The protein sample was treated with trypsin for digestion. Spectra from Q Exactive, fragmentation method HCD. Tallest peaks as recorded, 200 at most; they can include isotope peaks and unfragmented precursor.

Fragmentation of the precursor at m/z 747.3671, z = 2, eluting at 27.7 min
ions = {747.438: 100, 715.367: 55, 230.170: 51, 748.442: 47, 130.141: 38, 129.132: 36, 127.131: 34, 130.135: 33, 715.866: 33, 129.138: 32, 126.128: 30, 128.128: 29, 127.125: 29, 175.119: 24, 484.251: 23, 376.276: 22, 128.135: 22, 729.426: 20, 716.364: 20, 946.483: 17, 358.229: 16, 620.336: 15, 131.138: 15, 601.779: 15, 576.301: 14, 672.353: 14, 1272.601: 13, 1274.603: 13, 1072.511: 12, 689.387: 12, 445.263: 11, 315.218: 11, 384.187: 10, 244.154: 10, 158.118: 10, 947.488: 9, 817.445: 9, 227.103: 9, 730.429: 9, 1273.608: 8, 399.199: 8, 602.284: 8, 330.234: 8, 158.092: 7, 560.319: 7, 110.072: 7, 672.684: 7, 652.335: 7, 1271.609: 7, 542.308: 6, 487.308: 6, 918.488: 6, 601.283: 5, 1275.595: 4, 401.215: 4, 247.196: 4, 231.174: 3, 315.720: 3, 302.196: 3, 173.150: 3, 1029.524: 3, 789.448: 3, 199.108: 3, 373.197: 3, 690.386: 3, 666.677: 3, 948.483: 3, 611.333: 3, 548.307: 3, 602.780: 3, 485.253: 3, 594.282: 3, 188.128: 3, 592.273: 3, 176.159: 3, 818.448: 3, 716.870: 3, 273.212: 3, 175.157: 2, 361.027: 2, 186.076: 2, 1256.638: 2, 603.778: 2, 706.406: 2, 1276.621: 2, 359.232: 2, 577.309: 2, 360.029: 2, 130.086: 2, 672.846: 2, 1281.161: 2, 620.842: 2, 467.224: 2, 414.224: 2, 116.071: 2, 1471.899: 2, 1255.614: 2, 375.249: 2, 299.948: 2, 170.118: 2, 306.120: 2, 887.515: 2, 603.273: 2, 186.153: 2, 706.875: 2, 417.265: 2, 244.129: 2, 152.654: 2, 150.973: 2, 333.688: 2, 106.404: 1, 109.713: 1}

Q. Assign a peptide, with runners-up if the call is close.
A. [+229.1629]-QSMLQEM[+15.9949]PER
Match confidence: firm, 99%

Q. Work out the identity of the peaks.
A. 126.128 reporter; 127.125 reporter; 127.131 reporter; 128.128 reporter; 128.135 reporter; 129.132 reporter; 129.138 reporter; 130.135 reporter; 130.141 reporter; 131.138 reporter; 158.092 y1-NH3+; 175.119 y1+; 230.170 whole tag; 231.174 whole tag 13C; 330.234 a1+; 358.229 b1+; 359.232 b1+ 13C; 384.187 y3-NH3+; 401.215 y3+; 417.265 a2+; 445.263 b2+; 484.251 y4-CH4SO+; 485.253 y4-CH4SO+ 13C; 548.307 a3+; 576.301 b3+; 577.309 b3+ 13C; 672.353 b4-NH3+; 689.387 b4+; 690.386 b4+ 13C; 715.367 precursor-CH4SO++; 715.866 precursor-CH4SO++ 13C; 716.364 precursor-CH4SO++ 13C2; 716.870 precursor-CH4SO++ 13C3; 789.448 a5+; 817.445 b5+; 818.448 b5+ 13C; 918.488 a6+; 946.483 b6+; 947.488 b6+ 13C; 948.483 b6+ 13C2; 1029.524 b7-CH4SO+; 1072.511 y9-CH4SO+; 1255.614 b9-CH4SO+

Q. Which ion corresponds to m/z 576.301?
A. The signal at m/z 576.301 is annotated b3+: the first 3 residues (QSM), charge 1+.